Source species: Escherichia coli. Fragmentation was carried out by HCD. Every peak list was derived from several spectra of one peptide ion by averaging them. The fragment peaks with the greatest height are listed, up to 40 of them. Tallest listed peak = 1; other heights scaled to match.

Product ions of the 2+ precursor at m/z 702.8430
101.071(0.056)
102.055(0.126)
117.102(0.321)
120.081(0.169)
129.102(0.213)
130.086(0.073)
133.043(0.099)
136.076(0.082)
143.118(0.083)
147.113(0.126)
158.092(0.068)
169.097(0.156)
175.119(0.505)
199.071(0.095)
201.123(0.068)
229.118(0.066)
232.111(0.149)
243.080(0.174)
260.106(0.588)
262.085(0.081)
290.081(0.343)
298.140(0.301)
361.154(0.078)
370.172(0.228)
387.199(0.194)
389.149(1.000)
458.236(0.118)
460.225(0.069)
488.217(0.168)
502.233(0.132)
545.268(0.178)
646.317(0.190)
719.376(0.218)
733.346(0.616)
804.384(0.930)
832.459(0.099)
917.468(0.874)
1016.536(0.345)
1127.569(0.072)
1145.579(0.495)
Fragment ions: 175.119 = y1 +R, 387.199 = y3 +PD, 458.236 = y4 +A, 545.268 = y5 +S, 646.317 = y6 +T, 733.346 = y7 +S, 804.384 = y8 +A, 917.468 = y9 +L, 1016.536 = y10 +V, 1145.579 = y11 +E, 260.106 = b2 +VC[+57.0215], 389.149 = b3 +E, 488.217 = b4 +V, 158.092 = y1-NH3, 370.172 = y3-NH3, 1127.569 = y11-H2O, 232.111 = a2, 361.154 = a3, 460.225 = a4, 169.097 = int AP, 201.123 = int EV-CO, 229.118 = int EV, 262.085 = int C[+57.0215]E-CO, 290.081 = int C[+57.0215]E, 502.233 = int C[+57.0215]EVL, 102.055 = imm. E, 133.043 = imm. C(cam)
Rank 1: VC[+57.0215]EVLASTSAPDR
ID confidence: 0.99
PTMs: carbamidomethylation on C2
Formula: C57H97N17O22S
Theoretical neutral mass: 1403.6715 Da
Explained intensity: 80%
Bond coverage: 10 of 12
Species: Escherichia coli
Residues whose order the peaks leave open: V1-C2, P11-D12